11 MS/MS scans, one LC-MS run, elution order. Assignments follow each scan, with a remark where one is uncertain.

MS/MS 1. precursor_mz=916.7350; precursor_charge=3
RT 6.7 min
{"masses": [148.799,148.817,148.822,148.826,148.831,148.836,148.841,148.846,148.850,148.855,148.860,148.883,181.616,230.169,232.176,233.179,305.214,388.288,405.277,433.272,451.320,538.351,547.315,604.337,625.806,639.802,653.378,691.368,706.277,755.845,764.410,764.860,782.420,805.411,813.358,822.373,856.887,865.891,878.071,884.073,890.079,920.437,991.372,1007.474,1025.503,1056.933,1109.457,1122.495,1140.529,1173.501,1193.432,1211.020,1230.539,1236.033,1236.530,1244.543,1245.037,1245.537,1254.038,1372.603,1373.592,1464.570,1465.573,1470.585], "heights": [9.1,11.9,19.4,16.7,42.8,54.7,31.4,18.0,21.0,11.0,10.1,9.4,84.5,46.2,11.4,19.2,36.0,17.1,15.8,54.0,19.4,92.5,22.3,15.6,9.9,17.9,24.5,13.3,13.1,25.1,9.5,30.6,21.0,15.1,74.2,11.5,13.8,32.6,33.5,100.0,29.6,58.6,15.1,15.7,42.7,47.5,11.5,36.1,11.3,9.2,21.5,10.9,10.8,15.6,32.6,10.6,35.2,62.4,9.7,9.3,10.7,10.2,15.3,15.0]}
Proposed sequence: [TMTpro]-QNGSNDSDRYS[Phospho]DNEEDSK[TMTpro] (almost certain, 99%)
PTMs: a TMTpro tag on the N-terminus, phosphorylation on S11 and a TMTpro tag on K18 | Monoisotopic mass: 2747.1805 Da | Mass error: +1.0 ppm
Peak annotations: y1 = 451.32; y2 = 538.35; y3 = 653.38; y4 = 782.42; y6 = 1025.50; y7 = 1140.53; y9 = 1470.59; b1 = 433.27; b2 = 547.32; b3 = 604.34; b4 = 691.37; b5 = 805.41; b6 = 920.44; b7 = 1007.47; b8 = 1122.50; b9^2 = 639.80; y4-H2O = 764.41; y10-H3PO4^2 = 764.86; y11-H3PO4^2 = 822.37; y12-H3PO4^2 = 865.89; b11-H3PO4^2 = 755.85; b12-H3PO4^2 = 813.36; b16-H3PO4^2 = 1056.93; a1 = 405.28; precursor-H3PO4^3 = 884.07; cleaved tag = 305.21

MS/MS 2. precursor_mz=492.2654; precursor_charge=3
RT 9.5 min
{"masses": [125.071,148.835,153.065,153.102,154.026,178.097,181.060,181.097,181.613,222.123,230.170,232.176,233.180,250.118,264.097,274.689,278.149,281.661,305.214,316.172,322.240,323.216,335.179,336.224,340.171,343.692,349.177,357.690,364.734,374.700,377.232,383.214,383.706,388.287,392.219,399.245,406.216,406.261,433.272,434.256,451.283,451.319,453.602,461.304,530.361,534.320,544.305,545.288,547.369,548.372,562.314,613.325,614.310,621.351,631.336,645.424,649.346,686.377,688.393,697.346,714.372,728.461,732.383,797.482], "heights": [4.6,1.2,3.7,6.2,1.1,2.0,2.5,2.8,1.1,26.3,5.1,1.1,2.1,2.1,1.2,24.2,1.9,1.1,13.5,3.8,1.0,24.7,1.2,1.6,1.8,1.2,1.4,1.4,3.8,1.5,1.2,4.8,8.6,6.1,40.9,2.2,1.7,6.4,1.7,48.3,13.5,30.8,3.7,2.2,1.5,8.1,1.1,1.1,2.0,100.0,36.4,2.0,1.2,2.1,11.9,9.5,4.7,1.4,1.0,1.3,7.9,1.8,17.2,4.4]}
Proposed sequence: [TMTpro]-EQST[Phospho]PPK[TMTpro] (almost certain, 98%)
PTMs: a TMTpro tag on the N-terminus, phosphorylation on T4 and a TMTpro tag on K7 | Monoisotopic mass: 1473.7726 Da | Mass error: +1.2 ppm
Peak annotations: y1 = 451.32; y2 = 548.37; y2^2 = 274.69; y3 = 645.42; y3^2 = 323.22; b1 = 434.26; b2 = 562.31; b3 = 649.35; y2-H2O = 530.36; y4-H3PO4 = 728.46; y4-H3PO4^2 = 364.73; b2-H2O = 544.31; b2-NH3 = 545.29; b3-H2O = 631.34; b4-H3PO4 = 732.38; a1 = 406.26; a2 = 534.32; a3 = 621.35; cleaved tag = 305.21

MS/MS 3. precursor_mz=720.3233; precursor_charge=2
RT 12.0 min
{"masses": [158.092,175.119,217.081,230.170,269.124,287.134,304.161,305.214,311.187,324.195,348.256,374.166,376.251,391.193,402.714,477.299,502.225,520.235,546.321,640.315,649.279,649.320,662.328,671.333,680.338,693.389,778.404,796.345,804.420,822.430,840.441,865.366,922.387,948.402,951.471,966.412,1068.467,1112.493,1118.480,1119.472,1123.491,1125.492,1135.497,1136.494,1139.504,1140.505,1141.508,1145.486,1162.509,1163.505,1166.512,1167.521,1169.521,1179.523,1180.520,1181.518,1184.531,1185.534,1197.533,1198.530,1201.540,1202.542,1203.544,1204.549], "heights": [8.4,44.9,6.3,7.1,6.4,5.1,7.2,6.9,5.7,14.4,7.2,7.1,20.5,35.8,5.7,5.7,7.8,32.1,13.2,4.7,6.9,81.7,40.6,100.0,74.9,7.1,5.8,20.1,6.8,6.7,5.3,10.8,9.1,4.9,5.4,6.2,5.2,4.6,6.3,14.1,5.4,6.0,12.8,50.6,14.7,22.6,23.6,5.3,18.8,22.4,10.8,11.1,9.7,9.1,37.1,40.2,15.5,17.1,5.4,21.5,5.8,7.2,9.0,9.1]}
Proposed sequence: [TMTpro]-ATS[Phospho]FEESER (almost certain, 99%)
PTMs: a TMTpro tag on the N-terminus and phosphorylation on S3 | Monoisotopic mass: 1438.6302 Da | Mass error: +1.3 ppm
Peak annotations: y1 = 175.12; y2 = 304.16; y3 = 391.19; y4 = 520.24; y5 = 649.28; y6 = 796.35; b1 = 376.25; b2 = 477.30; y1-NH3 = 158.09; y2-NH3 = 287.13; y3-NH3 = 374.17; y4-H2O = 502.23; y7-H3PO4 = 865.37; y8-H3PO4 = 966.41; b3-H3PO4 = 546.32; b4-H3PO4 = 693.39; b5-H3PO4 = 822.43; b6-H3PO4 = 951.47; b7-H2O = 1118.48; a1 = 348.26; precursor-H3PO4^2 = 671.33; cleaved tag = 305.21

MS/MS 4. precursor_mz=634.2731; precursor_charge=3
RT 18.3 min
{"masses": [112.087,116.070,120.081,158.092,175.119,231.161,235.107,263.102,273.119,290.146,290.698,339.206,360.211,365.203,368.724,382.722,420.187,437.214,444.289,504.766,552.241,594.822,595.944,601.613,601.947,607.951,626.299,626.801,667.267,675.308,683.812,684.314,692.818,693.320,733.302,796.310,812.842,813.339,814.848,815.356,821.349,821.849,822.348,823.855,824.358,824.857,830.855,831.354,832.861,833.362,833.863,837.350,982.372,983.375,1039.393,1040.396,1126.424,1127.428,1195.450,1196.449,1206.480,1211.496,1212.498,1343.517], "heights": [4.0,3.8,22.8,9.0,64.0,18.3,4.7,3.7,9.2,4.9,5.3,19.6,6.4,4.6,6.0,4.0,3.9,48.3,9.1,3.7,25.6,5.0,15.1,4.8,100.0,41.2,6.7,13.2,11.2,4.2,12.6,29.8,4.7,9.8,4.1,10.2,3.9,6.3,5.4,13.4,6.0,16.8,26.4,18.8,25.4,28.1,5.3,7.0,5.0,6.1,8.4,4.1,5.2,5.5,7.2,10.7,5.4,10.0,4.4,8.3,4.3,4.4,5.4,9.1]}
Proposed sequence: [TMTpro]-RFS[Phospho]SGGEEDDFDR (almost certain, 99%)
PTMs: a TMTpro tag on the N-terminus and phosphorylation on S3 | Monoisotopic mass: 1899.7961 Da | Mass error: +0.7 ppm
Peak annotations: y1 = 175.12; y2 = 290.15; y3 = 437.21; y4 = 552.24; y5 = 667.27; y6 = 796.31; y8 = 982.37; y9 = 1039.39; y10 = 1126.42; b1^2 = 231.16; y1-NH3 = 158.09; y2-NH3 = 273.12; y3-NH3 = 420.19; y11-H3PO4 = 1195.45; b3-H3PO4^2 = 339.21; b4-H3PO4^2 = 382.72; b9-H3PO4^2 = 626.30; b10-H3PO4^2 = 683.81; precursor-H3PO4^3 = 601.61; immonium R-NH3 = 112.09; immonium F = 120.08; y8 M+1 = 983.38

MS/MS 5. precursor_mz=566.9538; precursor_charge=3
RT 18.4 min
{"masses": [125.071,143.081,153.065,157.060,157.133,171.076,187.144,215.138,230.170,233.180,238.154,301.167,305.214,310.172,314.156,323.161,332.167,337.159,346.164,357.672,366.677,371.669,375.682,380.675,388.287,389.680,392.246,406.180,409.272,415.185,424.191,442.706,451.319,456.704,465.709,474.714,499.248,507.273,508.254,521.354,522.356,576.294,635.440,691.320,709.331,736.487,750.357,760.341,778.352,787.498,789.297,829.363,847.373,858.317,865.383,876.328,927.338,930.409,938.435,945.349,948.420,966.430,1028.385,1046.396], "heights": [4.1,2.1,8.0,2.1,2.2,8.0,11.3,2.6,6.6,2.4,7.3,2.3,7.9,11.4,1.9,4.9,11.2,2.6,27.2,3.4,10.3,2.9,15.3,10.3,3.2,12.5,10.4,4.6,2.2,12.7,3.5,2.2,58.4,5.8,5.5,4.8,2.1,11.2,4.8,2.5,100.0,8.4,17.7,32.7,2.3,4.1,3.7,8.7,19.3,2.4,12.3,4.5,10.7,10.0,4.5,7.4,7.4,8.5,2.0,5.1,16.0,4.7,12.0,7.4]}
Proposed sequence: [TMTpro]-SDS[Phospho]DSSTLAK[TMTpro] (almost certain, 99%)
PTMs: a TMTpro tag on the N-terminus, phosphorylation on S3 and a TMTpro tag on K10 | Monoisotopic mass: 1697.8370 Da | Mass error: +1.5 ppm
Peak annotations: y1 = 451.32; y2 = 522.36; y3 = 635.44; y4 = 736.49; b1 = 392.25; b2 = 507.27; b4 = 789.30; b5 = 876.33; b3-H3PO4 = 576.29; b4-H3PO4 = 691.32; b5-H3PO4 = 778.35; b5-H2O = 858.32; b6-H3PO4 = 865.38; b6-H2O = 945.35; b7-H3PO4 = 966.43; b7-H2O = 1046.40; internal TL-CO = 187.14; internal TL = 215.14; cleaved tag = 305.21

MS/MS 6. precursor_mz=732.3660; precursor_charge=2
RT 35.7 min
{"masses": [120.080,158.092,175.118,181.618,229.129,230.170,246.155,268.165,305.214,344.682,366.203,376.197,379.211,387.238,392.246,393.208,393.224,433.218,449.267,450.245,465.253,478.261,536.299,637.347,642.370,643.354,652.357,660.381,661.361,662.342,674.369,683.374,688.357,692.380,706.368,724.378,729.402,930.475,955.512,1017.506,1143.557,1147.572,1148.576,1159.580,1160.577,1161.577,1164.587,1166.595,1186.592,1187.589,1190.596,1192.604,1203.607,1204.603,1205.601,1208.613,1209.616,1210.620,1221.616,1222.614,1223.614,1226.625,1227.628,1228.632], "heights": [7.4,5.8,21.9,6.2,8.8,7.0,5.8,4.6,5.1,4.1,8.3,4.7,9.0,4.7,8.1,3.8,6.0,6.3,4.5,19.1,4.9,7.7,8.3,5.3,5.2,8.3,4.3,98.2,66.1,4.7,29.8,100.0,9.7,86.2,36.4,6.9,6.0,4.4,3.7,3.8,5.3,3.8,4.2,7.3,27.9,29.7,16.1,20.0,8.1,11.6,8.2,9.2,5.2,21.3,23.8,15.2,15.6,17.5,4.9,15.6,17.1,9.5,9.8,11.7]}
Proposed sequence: [TMTpro]-SGSTS[Phospho]PLGFAR (almost certain, 99%)
PTMs: a TMTpro tag on the N-terminus and phosphorylation on S5 | Monoisotopic mass: 1462.7142 Da | Mass error: +2.2 ppm
Peak annotations: y1 = 175.12; y2 = 246.16; y3 = 393.22; y4 = 450.25; y6 = 660.38; b1 = 392.25; b2 = 449.27; b3 = 536.30; b4 = 637.35; y1-NH3 = 158.09; y2-NH3 = 229.13; y3-NH3 = 376.20; y4-NH3 = 433.22; y6-NH3 = 643.35; y7-H3PO4 = 729.40; b5-H3PO4 = 706.37; precursor-H3PO4^2 = 683.37; internal PLG = 268.17; immonium F = 120.08; cleaved tag = 305.21

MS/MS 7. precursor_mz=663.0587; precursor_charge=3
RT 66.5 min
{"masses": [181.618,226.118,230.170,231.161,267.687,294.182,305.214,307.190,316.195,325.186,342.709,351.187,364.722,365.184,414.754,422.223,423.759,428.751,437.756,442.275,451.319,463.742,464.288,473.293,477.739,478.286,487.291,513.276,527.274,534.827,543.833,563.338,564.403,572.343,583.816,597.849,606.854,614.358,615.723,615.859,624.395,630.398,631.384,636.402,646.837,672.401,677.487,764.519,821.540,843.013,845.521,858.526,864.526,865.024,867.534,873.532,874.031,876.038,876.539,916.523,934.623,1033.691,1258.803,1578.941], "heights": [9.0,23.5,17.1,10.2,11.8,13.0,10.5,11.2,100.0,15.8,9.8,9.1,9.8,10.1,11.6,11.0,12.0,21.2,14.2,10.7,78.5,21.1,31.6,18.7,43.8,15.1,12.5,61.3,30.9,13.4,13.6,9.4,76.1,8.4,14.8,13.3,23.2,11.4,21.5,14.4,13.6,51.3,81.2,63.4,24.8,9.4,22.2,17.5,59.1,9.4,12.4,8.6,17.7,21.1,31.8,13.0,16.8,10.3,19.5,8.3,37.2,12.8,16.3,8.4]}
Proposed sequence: [TMTpro]-RTS[Phospho]PQVLGSILK[TMTpro] (highly likely, 90%); or [TMTpro]-RT[Phospho]SPQVLGSILK[TMTpro] (less likely, 5%)
Localization is not certain.
PTMs: a TMTpro tag on the N-terminus, phosphorylation on S3 and a TMTpro tag on K12 | Monoisotopic mass: 1986.1524 Da | Mass error: +0.9 ppm
Peak annotations (top candidate): y1 = 451.32; y2 = 564.40; y3 = 677.49; y4 = 764.52; y5 = 821.54; y6 = 934.62; y7 = 1033.69; y9 = 1258.80; b1^2 = 231.16; b3^2 = 365.18; b5^2 = 477.74; b6^2 = 527.27; b7^2 = 583.82; b3-H3PO4 = 631.38; b3-H3PO4^2 = 316.20; b4-H3PO4^2 = 364.72; b5-H3PO4^2 = 428.75; b6-H3PO4^2 = 478.29; b7-H3PO4^2 = 534.83; b8-H3PO4^2 = 563.34; b9-H3PO4^2 = 606.85; b9-H2O^2 = 646.84; precursor-H3PO4^3 = 630.40; internal PQ = 226.12; internal PQV = 325.19; cleaved tag = 305.21

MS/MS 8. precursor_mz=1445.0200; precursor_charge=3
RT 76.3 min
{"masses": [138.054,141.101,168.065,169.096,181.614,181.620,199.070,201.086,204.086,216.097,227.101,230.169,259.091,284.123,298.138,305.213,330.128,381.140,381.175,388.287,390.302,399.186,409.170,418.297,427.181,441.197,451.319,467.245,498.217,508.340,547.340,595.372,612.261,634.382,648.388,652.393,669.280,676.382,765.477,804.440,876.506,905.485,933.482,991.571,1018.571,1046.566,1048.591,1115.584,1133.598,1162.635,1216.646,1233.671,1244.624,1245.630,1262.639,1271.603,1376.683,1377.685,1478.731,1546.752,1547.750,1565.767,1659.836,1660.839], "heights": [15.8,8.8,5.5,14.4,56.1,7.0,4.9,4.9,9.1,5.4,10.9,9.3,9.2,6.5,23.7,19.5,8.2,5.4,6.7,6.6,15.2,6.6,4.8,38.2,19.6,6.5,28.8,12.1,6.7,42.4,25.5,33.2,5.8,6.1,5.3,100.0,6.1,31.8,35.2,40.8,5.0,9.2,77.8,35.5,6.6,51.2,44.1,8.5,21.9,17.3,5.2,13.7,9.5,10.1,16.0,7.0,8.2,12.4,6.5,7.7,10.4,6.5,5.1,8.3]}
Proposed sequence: [TMTpro]-IEEQELSENTS[Phospho]LPAEEANGSLSEEEANGPELGSGK[TMTpro] (less likely, 35%); or [TMTpro]-IEEQELSENT[Phospho]SLPAEEANGSLSEEEANGPELGSGK[TMTpro] (less likely, 25%); or [TMTpro]-IEEQELSENTSLPAEEANGSLS[Phospho]EEEANGPELGSGK[TMTpro] (less likely, 20%); or [TMTpro]-IEEQELSENTSLPAEEANGS[Phospho]LSEEEANGPELGSGK[TMTpro] (less likely, 20%)
Localization is not certain.
Peak annotations (top candidate): y1 = 451.32; y2 = 508.34; y3 = 595.37; y4 = 652.39; y5 = 765.48; y7 = 991.57; y8 = 1048.59; y9 = 1162.64; y10 = 1233.67; b1 = 418.30; b2 = 547.34; b3 = 676.38; b4 = 804.44; b5 = 933.48; b6 = 1046.57; b7 = 1133.60; b8 = 1262.64; b9 = 1376.68; y4-H2O = 634.38; y6-H2O = 876.51; y10-NH3 = 1216.65; b7-H2O = 1115.58; b8-H2O = 1244.62; b11-H3PO4 = 1546.75; b12-H3PO4 = 1659.84; a1 = 390.30; a3 = 648.39; a5 = 905.49; a6 = 1018.57; internal PA-CO = 141.10; internal PA = 169.10; internal AE = 201.09; internal NT = 216.10; internal PE = 227.10; internal EE = 259.09; internal GPE = 284.12; internal PAE = 298.14; internal AEE = 330.13; internal PAEE = 427.18; internal PAEEA = 498.22; internal PAEEAN = 612.26; cleaved tag = 305.21; b8-H2O M+1 = 1245.63; b9 M+1 = 1377.69; b11-H3PO4 M+1 = 1547.75; b12-H3PO4 M+1 = 1660.84

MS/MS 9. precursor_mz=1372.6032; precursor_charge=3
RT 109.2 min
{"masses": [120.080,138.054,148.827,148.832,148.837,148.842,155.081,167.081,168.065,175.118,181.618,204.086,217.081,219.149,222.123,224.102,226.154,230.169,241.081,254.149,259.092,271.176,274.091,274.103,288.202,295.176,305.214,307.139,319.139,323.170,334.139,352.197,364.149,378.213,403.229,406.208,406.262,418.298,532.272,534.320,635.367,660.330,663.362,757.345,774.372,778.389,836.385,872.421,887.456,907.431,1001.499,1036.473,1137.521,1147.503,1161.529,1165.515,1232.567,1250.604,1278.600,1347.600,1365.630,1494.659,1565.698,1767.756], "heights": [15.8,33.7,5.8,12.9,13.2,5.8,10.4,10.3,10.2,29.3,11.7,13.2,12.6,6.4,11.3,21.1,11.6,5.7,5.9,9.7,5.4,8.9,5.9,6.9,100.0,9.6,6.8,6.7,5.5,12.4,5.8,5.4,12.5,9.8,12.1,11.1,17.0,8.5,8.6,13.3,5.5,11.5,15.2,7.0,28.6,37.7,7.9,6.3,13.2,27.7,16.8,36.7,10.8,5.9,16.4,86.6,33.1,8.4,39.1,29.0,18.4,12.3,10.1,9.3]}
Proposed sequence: [TMTpro]-TQEDEEEISTS[Phospho]PGVSEFVSDAFDAC[Carbamidomethyl]NLNQEDLR (more likely than not, 75%); or [TMTpro]-TQEDEEEISTSPGVS[Phospho]EFVSDAFDAC[Carbamidomethyl]NLNQEDLR (less likely, 15%); or [TMTpro]-TQEDEEEIST[Phospho]SPGVSEFVSDAFDAC[Carbamidomethyl]NLNQEDLR (less likely, 5%)
Localization is not certain.
Peak annotations (top candidate): y1 = 175.12; y2 = 288.20; y3 = 403.23; y4 = 532.27; y5 = 660.33; y6 = 774.37; y7 = 887.46; y8 = 1001.50; y9 = 1161.53; y10 = 1232.57; y11 = 1347.60; y12 = 1494.66; y13 = 1565.70; y15 = 1767.76; b1 = 406.26; b2 = 534.32; b3 = 663.36; b4 = 778.39; b5 = 907.43; b6 = 1036.47; b7 = 1165.52; b8 = 1278.60; b9 = 1365.63; y2-NH3 = 271.18; y6-NH3 = 757.35; b7-H2O = 1147.50; a3 = 635.37; a7 = 1137.52; a8 = 1250.60; internal PG = 155.08; internal SE = 217.08; internal EE-H2O = 241.08; internal PGV = 254.15; internal EE = 259.09; internal SDA = 274.10; internal DAF = 334.14; internal SEF = 364.15; immonium F = 120.08; cleaved tag = 305.21

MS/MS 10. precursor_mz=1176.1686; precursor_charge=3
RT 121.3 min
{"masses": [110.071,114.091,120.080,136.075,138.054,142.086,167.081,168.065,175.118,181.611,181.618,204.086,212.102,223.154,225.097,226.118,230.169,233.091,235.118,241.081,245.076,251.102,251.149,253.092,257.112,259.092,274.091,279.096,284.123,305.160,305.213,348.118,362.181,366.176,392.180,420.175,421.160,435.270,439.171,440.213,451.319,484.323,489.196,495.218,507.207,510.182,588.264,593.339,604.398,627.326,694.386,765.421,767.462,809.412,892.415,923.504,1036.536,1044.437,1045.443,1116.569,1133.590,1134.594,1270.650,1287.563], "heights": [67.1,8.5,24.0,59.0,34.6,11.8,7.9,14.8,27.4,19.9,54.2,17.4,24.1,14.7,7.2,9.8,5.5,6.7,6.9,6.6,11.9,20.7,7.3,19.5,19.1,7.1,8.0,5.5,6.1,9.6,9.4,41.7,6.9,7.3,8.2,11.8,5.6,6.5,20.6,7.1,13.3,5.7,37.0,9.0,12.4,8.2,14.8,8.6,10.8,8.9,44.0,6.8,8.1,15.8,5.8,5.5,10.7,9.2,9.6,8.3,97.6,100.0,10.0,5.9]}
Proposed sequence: [Acetyl]-VDYSVWDHIEVS[Phospho]DDEDETHPNIDTASLFR (about even, 50%); or [Acetyl]-VDYSVWDHIEVSDDEDET[Phospho]HPNIDTASLFR (about even, 40%)
Localization is not certain.
Peak annotations (top candidate): y1 = 175.12; y3 = 435.27; y5 = 593.34; y6 = 694.39; y7 = 809.41; y9 = 1036.54; y10 = 1133.59; y11 = 1270.65; b1 = 142.09; b2 = 257.11; b3 = 420.18; b4 = 507.21; b8 = 1044.44; y2-NH3 = 305.16; y10-NH3 = 1116.57; b4-H2O = 489.20; b5-H2O = 588.26; a1 = 114.09; a3 = 392.18; internal PN = 212.10; internal HI-CO = 223.15; internal DH-CO = 225.10; internal YS-H2O = 233.09; internal HP = 235.12; internal DE = 245.08; internal YS = 251.10; internal HI = 251.15; internal DH = 253.09; internal DY = 279.10; internal DHI = 366.18; internal WDH = 439.17; internal PNID = 440.21; internal DHIE = 495.22; immonium H = 110.07; immonium F = 120.08; immonium Y = 136.08; b8 M+1 = 1045.44; y10 M+1 = 1134.59

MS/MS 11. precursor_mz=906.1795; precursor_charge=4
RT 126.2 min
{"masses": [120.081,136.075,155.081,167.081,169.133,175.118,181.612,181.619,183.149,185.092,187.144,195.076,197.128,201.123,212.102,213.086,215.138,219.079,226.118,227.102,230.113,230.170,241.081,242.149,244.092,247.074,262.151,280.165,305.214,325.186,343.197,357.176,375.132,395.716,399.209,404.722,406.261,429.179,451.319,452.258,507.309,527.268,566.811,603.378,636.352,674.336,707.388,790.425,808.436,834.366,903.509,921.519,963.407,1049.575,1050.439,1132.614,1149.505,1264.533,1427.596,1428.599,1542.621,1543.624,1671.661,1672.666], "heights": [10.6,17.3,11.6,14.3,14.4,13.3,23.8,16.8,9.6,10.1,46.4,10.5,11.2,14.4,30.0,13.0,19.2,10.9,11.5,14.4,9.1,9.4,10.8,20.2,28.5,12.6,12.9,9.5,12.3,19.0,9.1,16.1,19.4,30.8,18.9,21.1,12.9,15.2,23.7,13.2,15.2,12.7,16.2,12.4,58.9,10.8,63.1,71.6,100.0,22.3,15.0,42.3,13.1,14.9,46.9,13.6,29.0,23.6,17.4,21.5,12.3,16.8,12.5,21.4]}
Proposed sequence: [TMTpro]-TTEATLQTIQDMVTIEDYDVSEC[Carbamidomethyl]FQHSR (almost certain, 99%)
PTMs: a TMTpro tag on the N-terminus and carbamidomethylation on C23 | Monoisotopic mass: 3620.6935 Da | Mass error: -1.3 ppm
Peak annotations: y1 = 175.12; y2 = 262.15; y3 = 399.21; y4 = 527.27; y5 = 674.34; y6 = 834.37; y7 = 963.41; y8 = 1050.44; y9 = 1149.51; y10 = 1264.53; y11 = 1427.60; y12 = 1542.62; y13 = 1671.66; b1 = 406.26; b2 = 507.31; b3 = 636.35; b4 = 707.39; b5 = 808.44; b6 = 921.52; b7 = 1049.58; b5-H2O = 790.43; b6-H2O = 903.51; b8-H2O = 1132.61; internal TL-CO = 187.14; internal TL-H2O = 197.13; internal VT = 201.12; internal QT-H2O = 212.10; internal TL = 215.14; internal DM-CO = 219.08; internal QT = 230.11; internal LQ = 242.15; internal QD = 244.09; internal DM = 247.07; internal TLQ-H2O = 325.19; internal TLQ = 343.20; internal IQD = 357.18; internal QDM = 375.13; immonium F = 120.08; immonium Y = 136.08; cleaved tag = 305.21; y11 M+1 = 1428.60; y12 M+1 = 1543.62; y13 M+1 = 1672.67

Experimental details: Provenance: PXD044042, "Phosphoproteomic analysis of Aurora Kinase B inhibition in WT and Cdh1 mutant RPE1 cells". The analysed material came from Homo sapiens. The study asks how inhibition of Aurora kinase B with barasertib changes protein phosphorylation in wild-type and Cdh1 mutant RPE1 cells. Conditions were multiplexed with TMT16 labelling, and phosphopeptides were enriched and analysed; both runs hold the pooled labelled mix. The sample: strain: RPE1; material: cells; tmt mix: wild type and Cdh1 mutant, barasertib and untreated. Enzymatic digestion was performed using trypsin. Fragment spectra were generated by HCD and measured on Orbitrap Eclipse.